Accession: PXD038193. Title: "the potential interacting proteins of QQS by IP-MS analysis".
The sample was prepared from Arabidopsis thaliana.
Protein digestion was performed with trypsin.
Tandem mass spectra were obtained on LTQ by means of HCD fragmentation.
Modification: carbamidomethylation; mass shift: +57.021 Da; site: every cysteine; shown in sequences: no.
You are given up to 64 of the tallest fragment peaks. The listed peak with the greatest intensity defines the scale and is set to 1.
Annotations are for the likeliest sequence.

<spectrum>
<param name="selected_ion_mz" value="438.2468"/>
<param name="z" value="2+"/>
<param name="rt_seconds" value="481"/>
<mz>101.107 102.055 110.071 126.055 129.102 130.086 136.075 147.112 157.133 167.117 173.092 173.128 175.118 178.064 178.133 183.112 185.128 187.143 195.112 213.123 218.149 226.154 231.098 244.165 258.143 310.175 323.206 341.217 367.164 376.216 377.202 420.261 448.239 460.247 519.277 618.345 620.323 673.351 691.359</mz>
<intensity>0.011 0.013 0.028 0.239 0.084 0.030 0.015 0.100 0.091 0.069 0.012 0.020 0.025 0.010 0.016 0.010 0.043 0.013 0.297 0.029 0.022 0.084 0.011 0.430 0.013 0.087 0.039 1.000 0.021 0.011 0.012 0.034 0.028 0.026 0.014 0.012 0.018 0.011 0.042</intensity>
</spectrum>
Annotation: 101.11 = imm(K); 102.06 = imm(E); 129.10 = y1-H2O+; 130.09 = y1-NH3+; 147.11 = y1+; 157.13 = a2+; 167.12 = b2-H2O+; 185.13 = b2+; 218.15 = y2+; 448.24 = y4+; 519.28 = y5+; 620.32 = y6+; 673.35 = y7-H2O+; 691.36 = y7+
Top hit: ALATATEAK - confident, 99%
Modified residues: none
Cleavages seen: 6 of 8
Residues whose order the peaks leave open: A1-L2, T6-E7